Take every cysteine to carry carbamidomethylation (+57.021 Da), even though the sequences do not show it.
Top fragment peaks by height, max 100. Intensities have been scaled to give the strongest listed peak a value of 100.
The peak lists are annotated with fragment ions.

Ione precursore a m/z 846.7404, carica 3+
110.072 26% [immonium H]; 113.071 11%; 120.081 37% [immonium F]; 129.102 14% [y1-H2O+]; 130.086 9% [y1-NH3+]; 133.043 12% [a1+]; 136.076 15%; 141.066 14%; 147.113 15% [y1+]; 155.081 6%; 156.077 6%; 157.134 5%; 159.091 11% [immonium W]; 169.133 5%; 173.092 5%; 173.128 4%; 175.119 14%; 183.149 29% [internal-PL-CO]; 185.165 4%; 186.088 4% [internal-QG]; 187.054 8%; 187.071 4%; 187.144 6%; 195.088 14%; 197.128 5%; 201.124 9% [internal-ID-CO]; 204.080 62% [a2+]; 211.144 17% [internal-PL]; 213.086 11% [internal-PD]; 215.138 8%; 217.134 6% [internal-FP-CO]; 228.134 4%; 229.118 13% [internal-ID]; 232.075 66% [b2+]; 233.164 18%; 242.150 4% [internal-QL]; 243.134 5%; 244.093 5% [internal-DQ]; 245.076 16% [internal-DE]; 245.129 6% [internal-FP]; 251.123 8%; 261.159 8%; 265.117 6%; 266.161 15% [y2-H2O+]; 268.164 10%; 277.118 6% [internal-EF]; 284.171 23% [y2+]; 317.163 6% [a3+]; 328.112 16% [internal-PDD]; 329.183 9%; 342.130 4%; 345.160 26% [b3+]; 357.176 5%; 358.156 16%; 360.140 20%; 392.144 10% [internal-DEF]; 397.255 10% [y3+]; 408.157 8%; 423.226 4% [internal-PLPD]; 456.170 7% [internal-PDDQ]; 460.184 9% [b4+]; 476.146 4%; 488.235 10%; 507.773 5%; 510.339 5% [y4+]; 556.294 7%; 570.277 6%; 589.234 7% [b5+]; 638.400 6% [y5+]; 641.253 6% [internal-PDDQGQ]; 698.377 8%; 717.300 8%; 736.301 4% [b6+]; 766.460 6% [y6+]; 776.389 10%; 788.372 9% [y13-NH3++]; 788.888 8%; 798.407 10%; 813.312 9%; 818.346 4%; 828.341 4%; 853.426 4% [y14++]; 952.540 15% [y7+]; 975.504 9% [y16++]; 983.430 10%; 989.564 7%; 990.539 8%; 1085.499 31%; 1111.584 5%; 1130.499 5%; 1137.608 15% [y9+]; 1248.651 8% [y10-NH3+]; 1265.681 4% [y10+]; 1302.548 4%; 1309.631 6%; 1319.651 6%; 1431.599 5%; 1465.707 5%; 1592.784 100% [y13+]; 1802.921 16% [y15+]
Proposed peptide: CAIDEFPLPDDQGQWQQLLHK, near certain, 99%
Mods: only the fixed ones; Monoisotopic mass: 2537.2009 Da; Mass error: -0.6 ppm; Intensity explained: 62%; Bonds covered: 16 of 20; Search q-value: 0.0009; Observed mass: 2537.199 Da; Order taken from the database: C1-A2, P9-D11, G13-Q14

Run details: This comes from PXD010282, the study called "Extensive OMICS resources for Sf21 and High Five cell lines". The study covers Spodoptera frugiperda and Trichoplusia ni. Conditions of this sample: strain: Sf21; material: cells; extract: tryptic peptides, high pH reversed-phase prefractionated; method: MaxQuant Andromeda peak list, HCD FTMS. The protein sample was treated with trypsin for digestion. Where isotope peaks gave a fragment's charge, it was converted to its singly charged m/z.